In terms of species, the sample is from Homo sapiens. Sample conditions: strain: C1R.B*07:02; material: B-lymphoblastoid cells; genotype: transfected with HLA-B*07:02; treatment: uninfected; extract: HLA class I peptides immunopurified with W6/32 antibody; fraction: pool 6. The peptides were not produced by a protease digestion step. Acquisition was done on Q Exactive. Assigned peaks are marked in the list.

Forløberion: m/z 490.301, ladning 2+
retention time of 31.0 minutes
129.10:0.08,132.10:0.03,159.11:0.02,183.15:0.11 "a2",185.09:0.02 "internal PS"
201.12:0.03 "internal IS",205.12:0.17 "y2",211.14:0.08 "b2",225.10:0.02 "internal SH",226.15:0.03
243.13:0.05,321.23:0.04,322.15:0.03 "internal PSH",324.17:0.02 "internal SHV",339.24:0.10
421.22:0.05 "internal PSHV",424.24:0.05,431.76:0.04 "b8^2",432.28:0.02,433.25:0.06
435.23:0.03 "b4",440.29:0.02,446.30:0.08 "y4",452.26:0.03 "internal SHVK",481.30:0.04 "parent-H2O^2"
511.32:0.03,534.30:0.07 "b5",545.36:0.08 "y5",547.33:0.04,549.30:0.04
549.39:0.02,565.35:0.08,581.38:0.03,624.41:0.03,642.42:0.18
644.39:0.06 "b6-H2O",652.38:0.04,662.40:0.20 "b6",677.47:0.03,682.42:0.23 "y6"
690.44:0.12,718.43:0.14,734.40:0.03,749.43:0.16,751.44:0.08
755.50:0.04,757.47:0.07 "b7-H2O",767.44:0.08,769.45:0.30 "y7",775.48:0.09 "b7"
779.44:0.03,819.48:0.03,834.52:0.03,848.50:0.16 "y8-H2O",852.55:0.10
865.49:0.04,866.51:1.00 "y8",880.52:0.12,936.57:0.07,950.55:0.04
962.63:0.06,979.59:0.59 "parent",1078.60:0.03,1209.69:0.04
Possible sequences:
  LPSHVKISV [high, 99%]
Modifications: none; Elemental formula: C45H78N12O12; Matched intensity: 61%; Taxon: Homo sapiens
Probably co-isolated: KPLPLKTAL/2 at m/z 490.83, with y1 132.10, b2 226.15, b3 339.24, y4 432.28, y6 642.42, b6 677.47, y7 755.50, y8 852.55